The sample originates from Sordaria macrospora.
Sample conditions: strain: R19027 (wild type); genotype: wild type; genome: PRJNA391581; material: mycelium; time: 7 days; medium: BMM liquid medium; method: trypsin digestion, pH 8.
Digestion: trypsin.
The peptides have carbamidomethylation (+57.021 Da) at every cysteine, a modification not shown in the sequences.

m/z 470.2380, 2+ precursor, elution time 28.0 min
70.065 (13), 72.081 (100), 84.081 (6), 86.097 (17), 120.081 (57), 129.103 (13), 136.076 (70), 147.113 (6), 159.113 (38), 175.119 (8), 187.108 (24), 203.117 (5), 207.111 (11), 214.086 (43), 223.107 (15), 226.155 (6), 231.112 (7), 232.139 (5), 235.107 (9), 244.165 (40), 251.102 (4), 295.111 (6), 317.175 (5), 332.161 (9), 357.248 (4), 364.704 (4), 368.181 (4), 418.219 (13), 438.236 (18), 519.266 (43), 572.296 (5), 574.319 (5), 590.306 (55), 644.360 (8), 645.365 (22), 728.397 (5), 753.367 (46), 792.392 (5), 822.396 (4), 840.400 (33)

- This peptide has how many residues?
  8 residues.

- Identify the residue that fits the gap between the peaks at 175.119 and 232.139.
  The distance between the peaks is 57.020, which fits the residue mass of glycine (G), 57.021.

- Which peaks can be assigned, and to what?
  175.12 (y1 +R), 232.14 (y2 +G), 418.22 (y3 +W), 519.27 (y4 +T), 590.31 (y5 +A), 753.37 (y6 +Y), 840.40 (y7 +S), 187.11 (b2 +VS), 572.30 (y5-H2O), 368.18 (y6-H2O++), 822.40 (y7-H2O), 332.16 (b3-H2O), 159.11 (a2), 207.11 (YA-CO internal), 223.11 (SY-CO internal), 235.11 (YA internal), 251.10 (SY internal), 72.08 (imm(V)), 136.08 (imm(Y))

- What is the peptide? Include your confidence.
  1. VSYATWGR - 0.99

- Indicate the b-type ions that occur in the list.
  b2.

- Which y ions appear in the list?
  y1, y2, y3, y4, y5, y6 and y7.

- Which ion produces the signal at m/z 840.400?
  The peak at m/z 840.400 belongs to y7, i.e. the last 7 residues (SYATWGR), charge 1+.